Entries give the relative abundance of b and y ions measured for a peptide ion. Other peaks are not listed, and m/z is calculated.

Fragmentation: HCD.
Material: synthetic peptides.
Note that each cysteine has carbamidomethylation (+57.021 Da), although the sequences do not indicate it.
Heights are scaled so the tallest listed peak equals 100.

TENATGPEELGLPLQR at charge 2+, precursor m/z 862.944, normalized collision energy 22
(175.119 7) y1;(231.098 5) b2;(303.178 3) y2;(345.140 7) b3
(416.178 17) b4;(416.262 1) y3;(513.314 100) y4;(517.225 15) b5
(574.247 7) b6;(576.325 2) y10 2+;(604.835 1) y11 2+;(626.398 7) y5
(655.359 9) y12 2+;(683.420 31) y6;(690.878 5) y13 2+;(747.899 22) y14 2+
(796.504 15) y7;(925.547 6) y8;(929.385 6) b9;(1042.469 12) b10
(1099.490 5) b11;(1151.642 32) y10;(1208.663 49) y11;(1212.574 28) b12
(1309.711 27) y12;(1380.748 7) y13;(1494.791 3) y14;(1550.770 1) b15

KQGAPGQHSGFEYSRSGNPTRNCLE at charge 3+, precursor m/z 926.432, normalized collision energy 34
(148.060 5) y1;(257.161 9) b2;(314.182 3) b3;(385.219 16) b4
(667.352 5) b7;(695.828 3) y12 2+;(777.360 16) y13 2+;(792.367 10) y6
(804.411 3) b8;(841.881 5) y14 2+;(889.420 11) y7;(915.415 11) y15 2+
(943.926 22) y16 2+;(944.938 6) b18 2+;(987.442 40) y17 2+;(1055.972 33) y18 2+
(1060.484 5) y9;(1120.001 8) y19 2+;(1147.516 4) y10;(1148.512 19) y20 2+
(1197.038 100) y21 2+;(1232.557 7) y22 2+;(1261.067 36) y23 2+;(1325.097 9) y24 2+

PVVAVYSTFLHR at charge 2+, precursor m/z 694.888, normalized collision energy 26
(175.119 62) y1;(197.128 100) b2;(296.197 57) b3;(312.178 9) y2
(367.234 76) b4;(466.302 23) b5;(511.775 4) y8 2+;(547.293 6) y9 2+
(572.330 8) y4;(596.827 39) y10 2+;(629.366 12) b6;(646.362 6) y11 2+
(673.378 13) y5;(760.410 35) y6;(923.473 77) y7;(1022.542 31) y8
(1093.579 40) y9;(1192.647 31) y10

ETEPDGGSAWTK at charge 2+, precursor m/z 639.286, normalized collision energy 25
(147.113 12) y1;(231.098 19) b2;(248.160 8) y2;(360.140 10) b3
(434.240 7) y3;(459.719 93) y9 2+;(706.352 15) y7;(918.432 100) y9

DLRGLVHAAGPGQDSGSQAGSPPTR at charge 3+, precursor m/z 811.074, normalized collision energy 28
(175.119 36) y1;(373.219 8) y3;(396.230 68) b7 2+;(431.748 74) b8 2+
(467.267 57) b9 2+;(470.272 100) y4;(495.778 63) b10 2+;(555.325 10) b5
(557.304 13) y5;(572.815 26) b12 2+;(614.326 46) y6;(636.844 44) b13 2+
(654.393 56) b6;(685.363 50) y7;(694.357 68) b14 2+;(721.337 93) y15 2+
(737.873 26) b15 2+;(749.848 65) y16 2+;(766.384 27) b16 2+;(785.366 25) y17 2+
(791.452 59) b7;(809.900 15) b17 2+;(813.421 20) y8;(820.885 18) y18 2+
(862.489 35) b8;(873.930 28) b18 2+;(889.414 35) y19 2+;(900.453 34) y9
(909.448 25) b19 2+;(933.526 66) b9;(937.959 9) b20 2+;(957.475 41) y10
(981.475 25) b21 2+;(990.548 49) b10;(1044.507 51) y11;(1159.534 40) y12
(1344.614 8) y14

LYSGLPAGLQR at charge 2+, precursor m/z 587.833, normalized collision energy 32
(175.119 4) y1;(277.155 15) b2;(303.178 2) y2;(321.190 13) y6 2+
(364.187 3) b3;(377.732 1) y7 2+;(416.262 1) y3;(421.208 7) b4
(473.283 4) y4;(531.291 1) y10 2+;(534.292 2) b5;(544.320 4) y5
(631.345 1) b6;(641.373 100) y6;(754.457 4) y7;(759.404 1) b8
(811.478 11) y8;(898.510 47) y9;(1061.574 4) y10

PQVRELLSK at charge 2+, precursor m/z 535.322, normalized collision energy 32
(147.113 53) y1;(226.119 26) b2;(234.145 100) y2;(241.148 1) b4 2+
(305.669 9) b5 2+;(325.187 4) b3;(347.229 15) y3;(362.211 35) b6 2+
(418.753 16) b7 2+;(422.766 1) y7 2+;(460.313 7) y4;(462.269 14) b8 2+
(481.288 8) b4;(486.795 13) y8 2+;(589.356 2) y5;(610.331 16) b5
(723.415 42) b6;(745.457 6) y6;(836.499 82) b7;(844.525 26) y7
(923.531 33) b8;(972.584 19) y8

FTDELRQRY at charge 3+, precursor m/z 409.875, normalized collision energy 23
(182.081 1) y1;(249.123 4) b2;(311.675 1) y4 2+;(368.217 5) y5 2+
(432.738 6) y6 2+;(466.241 1) y3;(490.251 57) y7 2+;(493.193 1) b4
(540.775 100) y8 2+